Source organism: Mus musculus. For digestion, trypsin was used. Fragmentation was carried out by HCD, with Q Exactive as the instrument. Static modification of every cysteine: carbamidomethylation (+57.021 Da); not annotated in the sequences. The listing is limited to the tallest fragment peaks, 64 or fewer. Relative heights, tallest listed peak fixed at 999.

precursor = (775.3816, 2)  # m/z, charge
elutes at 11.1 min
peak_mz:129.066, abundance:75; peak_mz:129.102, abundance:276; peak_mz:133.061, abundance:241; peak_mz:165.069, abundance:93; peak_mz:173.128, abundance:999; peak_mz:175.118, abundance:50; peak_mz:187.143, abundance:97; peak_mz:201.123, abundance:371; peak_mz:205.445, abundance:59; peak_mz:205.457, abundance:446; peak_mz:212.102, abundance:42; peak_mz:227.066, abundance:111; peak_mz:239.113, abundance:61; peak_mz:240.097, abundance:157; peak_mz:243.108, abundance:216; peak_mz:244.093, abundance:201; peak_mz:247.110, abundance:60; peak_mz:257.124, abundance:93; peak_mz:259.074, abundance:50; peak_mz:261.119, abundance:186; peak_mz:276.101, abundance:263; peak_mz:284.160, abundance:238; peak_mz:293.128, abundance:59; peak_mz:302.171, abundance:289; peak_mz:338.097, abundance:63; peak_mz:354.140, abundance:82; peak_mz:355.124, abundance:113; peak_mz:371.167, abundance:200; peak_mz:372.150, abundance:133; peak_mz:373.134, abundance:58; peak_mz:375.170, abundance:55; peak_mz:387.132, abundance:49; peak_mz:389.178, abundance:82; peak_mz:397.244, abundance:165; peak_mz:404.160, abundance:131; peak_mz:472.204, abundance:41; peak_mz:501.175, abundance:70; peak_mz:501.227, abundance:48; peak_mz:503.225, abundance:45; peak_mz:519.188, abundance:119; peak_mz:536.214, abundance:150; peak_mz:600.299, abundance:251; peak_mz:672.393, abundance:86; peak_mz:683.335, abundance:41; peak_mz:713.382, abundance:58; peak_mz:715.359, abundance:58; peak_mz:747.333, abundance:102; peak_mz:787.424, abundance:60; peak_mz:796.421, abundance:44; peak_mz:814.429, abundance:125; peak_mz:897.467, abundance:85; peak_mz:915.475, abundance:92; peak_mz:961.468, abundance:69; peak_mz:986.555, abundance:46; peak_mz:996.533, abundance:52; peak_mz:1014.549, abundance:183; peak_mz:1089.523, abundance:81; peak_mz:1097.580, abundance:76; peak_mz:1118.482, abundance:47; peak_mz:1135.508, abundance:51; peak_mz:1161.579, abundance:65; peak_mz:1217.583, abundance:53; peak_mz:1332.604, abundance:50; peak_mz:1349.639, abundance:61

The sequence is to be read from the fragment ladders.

The neutral mass is 1548.749 Da for the 2+ precursor at m/z 775.3816.

Reading the y ions from the C-terminus, with water plus a proton (19.018) as the start:
y1 133.061: +114.043 = N
y2 261.119: +128.058 = Q
y3 389.178: +128.059 = Q
y4 536.214: +147.036 = M(+15.99)
y? 1135.508: +599.294 = a stretch of undetermined residues
y? 1349.639: +214.131 = perhaps L/I + T (order unknown)
From the end of the y ladder to the whole peptide (MH+): 200.12 = perhaps L/I + S, or T + V (order unknown)

b ions read from the N-terminal end; the starting point is a proton (1.007):
b2 201.123: +200.116 = perhaps L/I + S, or T + V (order unknown)
b3 302.171: +101.048 = T
b? 672.393: +370.222 = a stretch of undetermined residues
b? 787.424: +115.031 = D
b? 915.475: +128.051 = Q
b? 1014.549: +99.074 = V
b? 1161.579: +147.030 = M(+15.99)
Step from the final b ion to the whole peptide (MH+ - H2O): 370.17 = a stretch of undetermined residues

Across the two ladders, b 302.171 to the complement of y 1135.508: 113.08 = L/I
Across the two ladders, b 672.393 to the complement of y 1135.508: 257.14 = perhaps E + K, or R + T (order unknown)

These singly charged ions give only part of the sequence: [200.116]TL[257.14]DQVM[Oxidation]QQN. Leu and Ile weigh the same, so both are written L.

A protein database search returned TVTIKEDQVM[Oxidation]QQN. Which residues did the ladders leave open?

TV weighs 200.116, for the gap of 200.116.
KE weighs 257.138, for the gap of 257.14.
Its calculated mass is 1548.745 Da, and the precursor gives 1548.749.

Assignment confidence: 99%
Peak annotations: 133.061 = y1 | 261.119 = y2 | 389.178 = y3 | 536.214 = y4 | 1135.508 = y9 | 1349.639 = y11 | 201.123 = b2 | 302.171 = b3 | 672.393 = b6 | 787.424 = b7 | 915.475 = b8 | 1014.549 = b9 | 1161.579 = b10 | 243.108 = y2-H2O | 244.093 = y2-NH3 | 371.167 = y3-H2O | 372.150 = y3-NH3 | 519.188 = y4-NH3 | 1118.482 = y9-NH3 | 1332.604 = y11-NH3 | 284.160 = b3-H2O | 397.244 = b4-H2O | 897.467 = b8-H2O | 996.533 = b9-H2O | 1097.580 = b10-CH4SO | 173.128 = a2 | 986.555 = a9 | 247.110 = internal VM[Oxidation] | 257.124 = internal QQ | 276.101 = internal M[Oxidation]Q | 355.124 = internal EDQ-H2O | 373.134 = internal EDQ | 375.170 = internal QVM[Oxidation] | 404.160 = internal M[Oxidation]QQ | 472.204 = internal EDQV | 501.227 = internal KEDQ | 503.225 = internal QVM[Oxidation]Q